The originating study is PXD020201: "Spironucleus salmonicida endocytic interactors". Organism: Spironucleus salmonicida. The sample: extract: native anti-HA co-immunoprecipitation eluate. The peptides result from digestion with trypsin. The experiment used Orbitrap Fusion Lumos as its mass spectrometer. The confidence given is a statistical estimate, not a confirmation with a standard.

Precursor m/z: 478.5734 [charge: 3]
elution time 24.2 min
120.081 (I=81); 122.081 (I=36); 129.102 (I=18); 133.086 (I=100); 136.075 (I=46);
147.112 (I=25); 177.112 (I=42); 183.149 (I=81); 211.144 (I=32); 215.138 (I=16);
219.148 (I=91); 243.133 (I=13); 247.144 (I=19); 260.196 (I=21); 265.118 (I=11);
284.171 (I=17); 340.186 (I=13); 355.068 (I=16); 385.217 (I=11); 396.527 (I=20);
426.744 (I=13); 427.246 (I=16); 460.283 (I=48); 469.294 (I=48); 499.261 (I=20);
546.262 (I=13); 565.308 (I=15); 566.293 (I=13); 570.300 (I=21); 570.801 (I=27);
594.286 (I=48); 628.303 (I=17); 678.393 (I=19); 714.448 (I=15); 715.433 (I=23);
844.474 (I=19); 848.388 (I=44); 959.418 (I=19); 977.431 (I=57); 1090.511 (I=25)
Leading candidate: VFPLEGYENTHK (very high)
Mods: none
Monoisotopic mass: 1432.6987 Da
Mass error: -0.2 ppm
Explained intensity: 58%
Cleavages seen: 9 of 11
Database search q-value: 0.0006
What each peak is: 147.11 (y1) | 284.17 (y2) | 385.22 (y3) | 499.26 (y4) | 628.30 (y5) | 848.39 (y7) | 977.43 (y8) | 1090.51 (y9) | 594.29 (y10(2+)) | 396.53 (y10(3+)) | 247.14 (b2) | 129.10 (y1-H2O) | 959.42 (y8-H2O) | 219.15 (a2) | 183.15 (internal PL-CO) | 211.14 (internal PL) | 215.14 (internal LE-CO) | 243.13 (internal LE) | 340.19 (internal PLE) | 120.08 (imm F) | 136.08 (imm Y)